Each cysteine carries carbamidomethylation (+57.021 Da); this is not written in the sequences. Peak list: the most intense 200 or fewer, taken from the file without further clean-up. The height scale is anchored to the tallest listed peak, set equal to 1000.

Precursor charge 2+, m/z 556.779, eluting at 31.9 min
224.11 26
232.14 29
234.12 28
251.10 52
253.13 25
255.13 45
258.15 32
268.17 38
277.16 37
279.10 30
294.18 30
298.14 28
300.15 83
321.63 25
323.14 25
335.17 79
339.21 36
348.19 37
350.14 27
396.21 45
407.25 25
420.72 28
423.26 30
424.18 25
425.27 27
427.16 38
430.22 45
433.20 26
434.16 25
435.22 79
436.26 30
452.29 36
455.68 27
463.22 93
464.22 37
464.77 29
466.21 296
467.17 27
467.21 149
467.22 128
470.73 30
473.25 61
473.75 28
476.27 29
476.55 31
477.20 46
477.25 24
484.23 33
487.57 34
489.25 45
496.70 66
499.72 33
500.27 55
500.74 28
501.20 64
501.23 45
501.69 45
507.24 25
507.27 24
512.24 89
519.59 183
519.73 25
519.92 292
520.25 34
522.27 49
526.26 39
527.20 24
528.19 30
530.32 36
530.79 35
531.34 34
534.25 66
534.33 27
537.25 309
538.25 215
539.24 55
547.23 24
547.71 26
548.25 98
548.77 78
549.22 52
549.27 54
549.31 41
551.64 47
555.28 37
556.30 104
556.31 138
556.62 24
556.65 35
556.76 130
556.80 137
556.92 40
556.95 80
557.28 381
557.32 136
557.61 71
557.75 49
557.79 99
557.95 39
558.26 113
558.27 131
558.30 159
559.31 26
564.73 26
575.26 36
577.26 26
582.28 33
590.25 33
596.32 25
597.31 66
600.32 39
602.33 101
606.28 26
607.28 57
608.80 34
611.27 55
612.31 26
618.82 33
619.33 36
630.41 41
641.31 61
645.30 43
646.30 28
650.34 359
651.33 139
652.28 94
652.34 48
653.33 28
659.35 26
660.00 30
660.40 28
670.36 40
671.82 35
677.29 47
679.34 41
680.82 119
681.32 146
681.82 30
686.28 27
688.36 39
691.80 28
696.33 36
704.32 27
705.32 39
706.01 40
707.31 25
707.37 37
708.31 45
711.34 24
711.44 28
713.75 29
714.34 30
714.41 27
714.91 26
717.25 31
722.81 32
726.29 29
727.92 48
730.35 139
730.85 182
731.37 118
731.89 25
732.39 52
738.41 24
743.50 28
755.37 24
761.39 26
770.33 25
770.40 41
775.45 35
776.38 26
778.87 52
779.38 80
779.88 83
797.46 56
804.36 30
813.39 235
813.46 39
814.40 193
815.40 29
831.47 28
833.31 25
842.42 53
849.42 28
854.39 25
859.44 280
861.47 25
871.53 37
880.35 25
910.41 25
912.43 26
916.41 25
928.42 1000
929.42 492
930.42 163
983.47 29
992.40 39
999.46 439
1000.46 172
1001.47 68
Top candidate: IADYIAMGMK
Estimated probability: 50%
Could also be: LADYIAMGMK [50%]
Leucine and isoleucine cannot be told apart here.
Annotation, taking the likeliest candidate: y3 at 335.17 | y4 at 466.21 | y5 at 537.25 | y6 at 650.34 | y7 at 813.39 | y8 at 928.42 | y9 at 999.46 | b3 at 300.15 | b4 at 463.22 | y8-18 at 910.41 | a4 at 435.22 | int(YIA) at 348.19 | b4+i at 464.22 | y4+i at 467.22 | y5+i at 538.25 | y7+i at 814.40 | y7+2i at 815.40 | y8+i at 929.42 | y9+i at 1000.46 | y9+2i at 1001.47

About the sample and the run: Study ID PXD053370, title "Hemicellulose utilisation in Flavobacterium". This one is from Flavobacterium sp. F52. Whole-cell proteomics of Flavobacterium strains grown on xyloglucan versus glucose as sole carbon source to identify the machinery for xyloglucan utilisation. Triplicate cultures were compared by label-free quantification, revealing an induced polysaccharide utilisation locus (XyGUL). The proteins had been digested by trypsin. Acquisition was done on Orbitrap Fusion.